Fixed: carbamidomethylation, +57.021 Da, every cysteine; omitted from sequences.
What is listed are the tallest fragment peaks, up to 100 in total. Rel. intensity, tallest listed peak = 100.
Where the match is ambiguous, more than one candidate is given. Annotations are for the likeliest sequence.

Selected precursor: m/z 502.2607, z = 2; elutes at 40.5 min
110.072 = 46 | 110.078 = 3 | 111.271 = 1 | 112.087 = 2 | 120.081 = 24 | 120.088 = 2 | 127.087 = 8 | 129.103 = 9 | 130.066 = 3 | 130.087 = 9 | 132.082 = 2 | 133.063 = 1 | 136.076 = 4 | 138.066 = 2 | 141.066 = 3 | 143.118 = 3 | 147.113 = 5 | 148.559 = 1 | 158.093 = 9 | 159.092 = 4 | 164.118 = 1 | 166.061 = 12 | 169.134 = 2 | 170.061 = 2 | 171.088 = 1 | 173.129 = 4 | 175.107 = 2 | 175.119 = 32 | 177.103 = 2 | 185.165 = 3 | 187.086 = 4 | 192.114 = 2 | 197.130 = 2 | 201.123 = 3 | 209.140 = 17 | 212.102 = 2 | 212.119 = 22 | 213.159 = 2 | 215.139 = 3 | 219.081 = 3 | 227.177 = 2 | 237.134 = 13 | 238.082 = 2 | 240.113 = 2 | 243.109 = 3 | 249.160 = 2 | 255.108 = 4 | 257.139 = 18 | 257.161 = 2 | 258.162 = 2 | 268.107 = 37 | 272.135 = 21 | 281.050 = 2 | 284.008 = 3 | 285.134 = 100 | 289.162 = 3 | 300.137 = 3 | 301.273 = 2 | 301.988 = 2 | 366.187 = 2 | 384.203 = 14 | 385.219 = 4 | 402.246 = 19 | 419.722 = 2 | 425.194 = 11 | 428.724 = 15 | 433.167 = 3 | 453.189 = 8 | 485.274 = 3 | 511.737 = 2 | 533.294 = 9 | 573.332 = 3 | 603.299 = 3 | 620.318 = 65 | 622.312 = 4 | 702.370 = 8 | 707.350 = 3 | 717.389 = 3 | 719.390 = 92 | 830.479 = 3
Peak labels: 175.12 [y1 +R], 289.16 [y2 +N], 402.25 [y3 +L], 620.32 [y5 +SM], 719.39 [y6 +V], 428.72 [y7²⁺ +H], 285.13 [b2 +FH], 384.20 [b3 +V], 158.09 [y1-NH3], 272.14 [y2-NH3], 385.22 [y3-NH3], 419.72 [y7-H2O²⁺], 257.14 [a2], 209.14 [HV-CO internal], 219.08 [SM internal], 237.13 [HV internal], 110.07 [Imm-H], 112.09 [Imm-R-NH3], 120.08 [Imm-F]
Plausible peptides: {"FHVSMLNR": "99%"}
PTMs: none | Elemental formula: C44H70N14O11S | Theoretical neutral mass: 1002.5069 Da | Matched intensity: 66% | Bonds covered: 6 of 7 | Organism: Homo sapiens | Measured neutral mass: 1002.507 Da | Residues whose order the peaks leave open: S4-M5

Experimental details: Organism: Homo sapiens. Fragmentation by HCD.